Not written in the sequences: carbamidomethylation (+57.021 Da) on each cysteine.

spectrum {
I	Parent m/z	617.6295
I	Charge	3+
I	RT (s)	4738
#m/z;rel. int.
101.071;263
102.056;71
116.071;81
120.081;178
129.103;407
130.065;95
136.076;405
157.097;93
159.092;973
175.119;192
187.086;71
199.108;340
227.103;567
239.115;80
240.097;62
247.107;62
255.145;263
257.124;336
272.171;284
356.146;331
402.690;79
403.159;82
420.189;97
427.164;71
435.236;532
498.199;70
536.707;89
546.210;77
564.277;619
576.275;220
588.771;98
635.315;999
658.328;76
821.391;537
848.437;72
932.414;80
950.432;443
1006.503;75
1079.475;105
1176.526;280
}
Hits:
1. GVQQYVPEEWAEYPR - 0.99
Modifications: none
Precursor mass error: +1.7 ppm
Protein match: G-protein coupled receptor 37-like 1 (GPR37L1, O60883)
Observed mass: 1849.867 Da
Order not shown by the fragments: G1-V2, Q3-Y5
Peaks accounted for: 175.12 -> y1; 272.17 -> y2; 435.24 -> y3; 564.28 -> y4; 635.32 -> y5; 821.39 -> y6; 950.43 -> y7; 1079.48 -> y8; 1176.53 -> y9; 588.77 -> y9^2; 157.10 -> b2; 576.28 -> b5; 255.15 -> y2-NH3; 402.69 -> y6-NH3^2; 932.41 -> y7-H2O; 658.33 -> b6-NH3; 129.10 -> a2; 199.11 -> internal PE-CO; 227.10 -> internal PE; 257.12 -> internal QQ; 356.15 -> internal PEE; 420.19 -> internal QQY; 101.07 -> imm. Q; 102.06 -> imm. E; 136.08 -> imm. Y; 159.09 -> imm. W

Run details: The sample was taken from Homo sapiens. Experimental condition: material: cerebrospinal fluid; method: label-free nanoLC-MS/MS, Q Exactive DDA Top12. Fragmentation type: HCD.